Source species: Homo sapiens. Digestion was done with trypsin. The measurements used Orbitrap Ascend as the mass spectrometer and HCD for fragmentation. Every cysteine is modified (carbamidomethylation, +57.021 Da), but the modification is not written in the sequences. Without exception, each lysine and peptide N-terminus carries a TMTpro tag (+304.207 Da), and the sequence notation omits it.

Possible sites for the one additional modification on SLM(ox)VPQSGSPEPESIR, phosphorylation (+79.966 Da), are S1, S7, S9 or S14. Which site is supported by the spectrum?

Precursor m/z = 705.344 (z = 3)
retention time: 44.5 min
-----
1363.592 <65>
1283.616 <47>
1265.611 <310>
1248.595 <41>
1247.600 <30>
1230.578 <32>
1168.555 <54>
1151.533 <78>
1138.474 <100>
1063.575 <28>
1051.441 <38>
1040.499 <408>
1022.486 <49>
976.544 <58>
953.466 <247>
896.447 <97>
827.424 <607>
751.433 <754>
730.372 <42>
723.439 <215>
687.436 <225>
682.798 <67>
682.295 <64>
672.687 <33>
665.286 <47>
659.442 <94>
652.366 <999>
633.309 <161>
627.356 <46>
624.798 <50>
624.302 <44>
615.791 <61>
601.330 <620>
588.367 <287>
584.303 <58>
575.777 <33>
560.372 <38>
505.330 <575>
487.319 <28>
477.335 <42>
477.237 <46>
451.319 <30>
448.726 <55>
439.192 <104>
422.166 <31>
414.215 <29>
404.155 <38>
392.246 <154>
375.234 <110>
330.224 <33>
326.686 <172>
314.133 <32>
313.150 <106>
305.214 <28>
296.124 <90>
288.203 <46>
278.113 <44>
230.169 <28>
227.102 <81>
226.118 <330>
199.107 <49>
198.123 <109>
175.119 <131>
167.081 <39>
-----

The site that agrees with y9 at 1051.441 and b7 at 1063.575 is S9 and not S7. ion(s): y3 at 375.234, y5 at 601.330 and y7 at 827.424 | fits: S9 | does not fit: S14. The evidence from b2 at 505.330, b3 at 652.366 and b4 at 751.433 fits S9 and not S1. The modification resides on S9; written in full, SLM(ox)VPQSGS(ph)PEPESIR.

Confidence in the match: confident, 99%
Assigned peaks: y1 +R (175.119); y2 +I (288.203); y3 +S (375.234); y5 +PE (601.330); y6 +E (730.372); y7 +P (827.424); y7(2+) (414.215); y9 +GS(ph) (1051.441); y10 +S (1138.474); y12 +PQ (1363.592); y12(2+) (682.295); b1 +S (392.246); b2 +L (505.330); b3 +M(ox) (652.366); b4 +V (751.433); b6 +PQ (976.544); b7 +S (1063.575); y5-NH3 (584.303); y8-H3PO4 (896.447); y8-H3PO4(2+) (448.726); y9-H3PO4 (953.466); y9-H3PO4(2+) (477.237); y10-H3PO4 (1040.499); y11-H3PO4 (1168.555); y12-H3PO4 (1265.611); y12-H3PO4(2+) (633.309); b2-H2O (487.319); b3-CH4SO (588.367); b4-CH4SO (687.436); a2 (477.335); a4 (723.439); precursor-H3PO4(3+) (672.687); int(PQ-CO) (198.123); int(PE-CO) (199.107); int(PQ) (226.118); int(PE) (227.102); int(PES-H2O) (296.124); int(PQS) (313.150); int(PES) (314.133); cleaved tag (305.214); y12(2+) iso1 (682.798)